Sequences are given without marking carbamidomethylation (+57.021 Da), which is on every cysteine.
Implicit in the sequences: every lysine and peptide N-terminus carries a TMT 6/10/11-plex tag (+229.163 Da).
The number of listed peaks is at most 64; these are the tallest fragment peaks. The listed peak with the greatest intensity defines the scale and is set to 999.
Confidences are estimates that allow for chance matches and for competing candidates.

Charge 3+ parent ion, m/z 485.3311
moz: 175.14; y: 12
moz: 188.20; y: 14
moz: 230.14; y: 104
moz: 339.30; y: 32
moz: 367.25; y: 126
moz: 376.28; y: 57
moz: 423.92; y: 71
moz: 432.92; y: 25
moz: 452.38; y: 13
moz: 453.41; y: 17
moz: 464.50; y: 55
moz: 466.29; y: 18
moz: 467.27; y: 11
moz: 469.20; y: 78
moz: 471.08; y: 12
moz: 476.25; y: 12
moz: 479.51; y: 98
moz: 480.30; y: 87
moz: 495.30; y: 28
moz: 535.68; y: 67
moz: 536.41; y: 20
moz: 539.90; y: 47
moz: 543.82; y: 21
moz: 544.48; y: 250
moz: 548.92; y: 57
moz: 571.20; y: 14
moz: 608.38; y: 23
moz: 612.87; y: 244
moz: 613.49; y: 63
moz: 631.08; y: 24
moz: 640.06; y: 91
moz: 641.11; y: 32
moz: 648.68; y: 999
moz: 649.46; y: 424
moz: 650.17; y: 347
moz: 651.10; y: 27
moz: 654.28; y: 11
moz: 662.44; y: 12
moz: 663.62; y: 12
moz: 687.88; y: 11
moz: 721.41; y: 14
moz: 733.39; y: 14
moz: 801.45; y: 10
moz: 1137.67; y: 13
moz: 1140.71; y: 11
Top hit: HLGALKK (prob. 99%)
PTMs: only the fixed ones
Formula: C59[13C]12H123N14[15N]3O14
Monoisotopic mass: 1452.9749 Da
Share of listed intensity explained: 16%
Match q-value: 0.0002
Residues the ladder does not order: L2-A4, L5-K6
Labelled peaks: y6++ (544.48); b1+ (367.25); y3++ (423.92); y1+ (376.28); b6++ (539.90); a1+ (339.30); b4+ (608.38)

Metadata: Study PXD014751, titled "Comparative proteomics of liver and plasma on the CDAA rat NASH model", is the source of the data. Sample species: Rattus norvegicus. Conditions of this sample: strain: Han Wistar (RjHan:WI); time: 12 weeks on diet; diet: CDAA and CSAA animals mixed in one TMT plex. The sample was digested using trypsin. Fragmentation by CID; spectra measured on Orbitrap Fusion Lumos. Fragments were measured at unit resolution, so match them within 0.5 m/z.